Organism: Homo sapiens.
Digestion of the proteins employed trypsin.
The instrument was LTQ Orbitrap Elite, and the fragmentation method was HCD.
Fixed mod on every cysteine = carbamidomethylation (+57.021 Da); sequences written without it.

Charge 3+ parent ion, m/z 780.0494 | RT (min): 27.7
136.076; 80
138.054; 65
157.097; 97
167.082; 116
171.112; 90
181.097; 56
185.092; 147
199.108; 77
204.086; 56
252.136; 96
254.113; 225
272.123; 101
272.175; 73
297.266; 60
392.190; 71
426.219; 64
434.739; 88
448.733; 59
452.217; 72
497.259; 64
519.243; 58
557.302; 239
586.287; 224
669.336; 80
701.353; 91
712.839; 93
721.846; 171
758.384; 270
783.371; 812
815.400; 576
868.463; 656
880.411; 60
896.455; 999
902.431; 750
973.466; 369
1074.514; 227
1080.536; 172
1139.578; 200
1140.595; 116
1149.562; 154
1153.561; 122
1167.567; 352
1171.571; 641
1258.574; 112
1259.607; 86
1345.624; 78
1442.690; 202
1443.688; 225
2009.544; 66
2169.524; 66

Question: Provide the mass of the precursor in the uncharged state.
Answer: It comes to 2337.126 Da, via (m/z − 1.00728) × 3.

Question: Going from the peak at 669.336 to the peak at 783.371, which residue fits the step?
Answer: The spacing comes out at 114.035. That corresponds to asparagine (N), residue mass 114.043.

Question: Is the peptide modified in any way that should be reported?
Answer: No, there is none to report.

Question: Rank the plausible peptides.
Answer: SPRPSSGNIPSSPTASGGGSPTSPR
Reliability: firm
Close rivals: none close

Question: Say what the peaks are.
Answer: b9 = 896.455; b8 = 783.371; y10 = 902.431; a9 = 868.463; y13 = 1171.571; y9 = 815.400; y11 = 973.466; b12 = 1167.567; y8 = 758.384; y5 = 557.302; y12 = 1074.514; y16 iso1 = 1443.688; int(PSS-18) = 254.113; y13(2+) = 586.287; y16 = 1442.690; a12 = 1139.578; b11 = 1080.536; y16(2+) = 721.846; b12-18 = 1149.562; b2 = 185.092; y13-18 = 1153.561; b2-18 = 167.082; int(PSS) = 272.123; a2 = 157.097; y16-18(2+) = 712.839; y7 = 701.353; int(PT-28) = 171.112; b7 = 669.336; y15 = 1345.624; int(PT) = 199.108; y2 = 272.175; b8(2+) = 392.190; b10(2+) = 497.259; b9(2+) = 448.733; int(PT-18) = 181.097

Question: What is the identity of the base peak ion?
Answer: The ion b9 accounts for m/z 896.455: the first 9 residues (SPRPSSGNI), charge 1+.

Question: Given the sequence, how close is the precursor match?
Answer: Theoretical m/z = 780.0509, thus error = -1.9 ppm.

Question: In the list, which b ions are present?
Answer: b2, b7, b8, b9, b10, b11 and b12.